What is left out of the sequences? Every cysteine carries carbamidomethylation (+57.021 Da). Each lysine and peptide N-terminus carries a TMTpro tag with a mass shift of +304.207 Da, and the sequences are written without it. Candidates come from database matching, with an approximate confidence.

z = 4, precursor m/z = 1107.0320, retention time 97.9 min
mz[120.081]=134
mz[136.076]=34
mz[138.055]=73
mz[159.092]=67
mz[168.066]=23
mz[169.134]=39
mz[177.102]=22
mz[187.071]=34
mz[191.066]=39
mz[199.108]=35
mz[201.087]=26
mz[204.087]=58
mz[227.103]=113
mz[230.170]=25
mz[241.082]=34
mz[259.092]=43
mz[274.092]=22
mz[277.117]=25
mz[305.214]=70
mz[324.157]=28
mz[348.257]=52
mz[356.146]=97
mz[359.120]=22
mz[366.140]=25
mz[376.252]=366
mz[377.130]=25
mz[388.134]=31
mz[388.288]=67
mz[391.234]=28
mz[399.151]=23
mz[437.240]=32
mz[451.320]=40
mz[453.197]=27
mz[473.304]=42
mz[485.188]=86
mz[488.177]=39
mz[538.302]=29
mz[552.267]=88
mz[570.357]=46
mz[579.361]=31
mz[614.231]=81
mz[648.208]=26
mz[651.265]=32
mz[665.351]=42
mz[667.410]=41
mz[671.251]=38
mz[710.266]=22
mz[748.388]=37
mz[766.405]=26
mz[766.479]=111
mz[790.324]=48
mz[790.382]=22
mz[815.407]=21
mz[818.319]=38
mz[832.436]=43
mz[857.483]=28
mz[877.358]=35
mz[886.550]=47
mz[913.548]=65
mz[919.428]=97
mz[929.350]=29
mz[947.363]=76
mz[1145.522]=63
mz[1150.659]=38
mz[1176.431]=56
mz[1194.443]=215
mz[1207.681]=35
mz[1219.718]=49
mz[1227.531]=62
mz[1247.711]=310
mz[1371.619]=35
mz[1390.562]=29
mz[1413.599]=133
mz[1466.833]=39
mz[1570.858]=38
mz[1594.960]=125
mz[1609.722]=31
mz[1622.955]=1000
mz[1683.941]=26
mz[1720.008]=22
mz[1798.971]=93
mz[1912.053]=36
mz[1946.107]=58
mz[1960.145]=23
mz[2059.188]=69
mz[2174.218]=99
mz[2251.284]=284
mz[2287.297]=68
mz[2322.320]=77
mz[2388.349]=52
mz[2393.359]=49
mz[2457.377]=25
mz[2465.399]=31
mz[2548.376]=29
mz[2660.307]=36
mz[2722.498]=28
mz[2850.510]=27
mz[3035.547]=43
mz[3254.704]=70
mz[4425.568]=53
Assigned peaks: 191.066 y2, 377.130 y4, 710.266 y7, 1194.443 y11, 1390.562 y13, 376.252 b1, 473.304 b2, 570.357 b3, 667.410 b4, 766.479 b5, 913.548 b6, 1622.955 b9, 1720.008 b10, 1946.107 b12, 2059.188 b13, 2174.218 b14, 2287.297 b15, 2388.349 b16, 2548.376 b17, 3035.547 b21, 359.120 y4-H2O, 1176.431 y11-H2O, 1609.722 y26-NH3++, 348.257 a1, 1594.960 a9, 187.071 internal-DA, 199.108 internal-PE-CO, 227.103 internal-PE, 241.082 internal-EE-H2O, 259.092 internal-EE, 277.117 internal-FE, 324.157 internal-PPE, 356.146 internal-PEE, 388.134 internal-EEE, 391.234 internal-PPPV, 399.151 internal-DADP, 437.240 internal-PPEI, 485.188 internal-PEEE, 488.177 internal-WDAD, 538.302 internal-PPPVF, 552.267 internal-PPEID, 614.231 internal-PEEEE, 665.351 internal-PPEIDI, 671.251 internal-PEEEEG, 857.483 internal-FYNK, 120.081 F immonium, 136.076 Y immonium, 159.092 W immonium, 305.214 whole tag
Proposed peptide: APPPVFYNKPPEIDITCWDADPVPEEEEGFEGGD
Match confidence: near certain
Mods: only the fixed ones | Formula: C188[13C]14H292N40[15N]4O65S | Error: +0.5 ppm | Bonds covered: 19 of 33 | Source protein: Drebrin (Dbn1, Q07266) | Position in protein: 674-707 | Order taken from the database: Y7-K9, P11-E12, W18-D21, P22-V23, P24-E27, E28-F30, E31-G32, G33-D34

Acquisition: Sample: Rattus norvegicus. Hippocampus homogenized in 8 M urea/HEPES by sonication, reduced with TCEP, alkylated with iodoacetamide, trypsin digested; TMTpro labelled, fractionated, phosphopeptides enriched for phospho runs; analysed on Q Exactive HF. Conditions of this sample: material: hippocampus; time: young adult (8 weeks old at start); tmt mix: ethanol gavage and water gavage rats; fraction: 22. The enzyme used for digestion was trypsin. Acquisition was done on Q Exactive HF.